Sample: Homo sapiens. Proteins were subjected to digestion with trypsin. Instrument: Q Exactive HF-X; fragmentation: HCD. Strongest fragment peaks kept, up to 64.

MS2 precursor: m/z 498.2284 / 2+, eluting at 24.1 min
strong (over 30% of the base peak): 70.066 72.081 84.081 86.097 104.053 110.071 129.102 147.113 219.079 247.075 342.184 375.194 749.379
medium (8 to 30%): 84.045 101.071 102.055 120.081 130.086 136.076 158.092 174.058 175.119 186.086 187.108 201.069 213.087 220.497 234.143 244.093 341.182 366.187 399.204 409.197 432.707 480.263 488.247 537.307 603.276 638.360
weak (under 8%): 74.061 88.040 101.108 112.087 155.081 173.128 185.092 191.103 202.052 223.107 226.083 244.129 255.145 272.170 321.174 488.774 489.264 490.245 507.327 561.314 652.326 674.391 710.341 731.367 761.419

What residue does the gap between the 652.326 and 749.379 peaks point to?
The gap comes to 97.053. The residue that fits is proline (P), residue mass 97.053.

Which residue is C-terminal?
K (lysine).

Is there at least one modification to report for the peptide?
Nope.

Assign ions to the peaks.
y1 +K	147.113
y4 +KFD	537.307
y5 +D	652.326
y6 +P	749.379
y6 2+	375.194
y7 2+ +D	432.707
b2 +MD	247.075
y1-H2O	129.102
y1-NH3	130.086
y2-H2O	244.129
y6-H2O	731.367
y6-H2O 2+	366.187
a2	219.079
internal PDK	341.182
internal PDKF	488.247
internal PDKFD	603.276
imm(P)	70.066
imm(K-NH3)	84.081
imm(D)	88.040
imm(K)	101.108
imm(M)	104.053
imm(F)	120.081

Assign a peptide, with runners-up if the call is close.
MDPDKFDK
Assignment confidence: very high

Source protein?
DNA primase large subunit (PRIM2, P49643), residues 336 to 343.

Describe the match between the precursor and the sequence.
m/z calculated: 498.2288. Resulting error: -0.7 ppm.